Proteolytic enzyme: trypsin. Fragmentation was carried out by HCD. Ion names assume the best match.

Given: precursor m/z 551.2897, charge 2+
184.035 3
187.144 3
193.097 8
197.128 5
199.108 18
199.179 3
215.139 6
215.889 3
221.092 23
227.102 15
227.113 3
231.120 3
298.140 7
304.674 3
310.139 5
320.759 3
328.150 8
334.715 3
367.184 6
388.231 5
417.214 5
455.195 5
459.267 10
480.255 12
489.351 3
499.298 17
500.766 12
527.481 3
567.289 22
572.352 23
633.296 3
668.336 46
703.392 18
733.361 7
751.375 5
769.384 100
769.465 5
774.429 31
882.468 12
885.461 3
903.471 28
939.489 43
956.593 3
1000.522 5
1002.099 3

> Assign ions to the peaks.
m/z 388.231: y3 +NVR
m/z 459.267: y4 +A
m/z 572.352: y5 +L
m/z 703.392: y6 +M
m/z 774.429: y7 +A
m/z 903.471: y8 +E
m/z 1000.522: y9 +P
m/z 500.766: y9++
m/z 199.108: b2 +TP
m/z 328.150: b3 +E
m/z 885.461: y8-H2O
m/z 310.139: b3-H2O
m/z 298.140: internal PEA

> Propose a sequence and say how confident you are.
TPEAMLANVR (very high)
Likely interfering peptide: YGITTSFGTR (2+), giving b2 221.092, y4 480.255, y5 567.289, y6 668.336, y7 769.384, y8 882.468, y9 939.489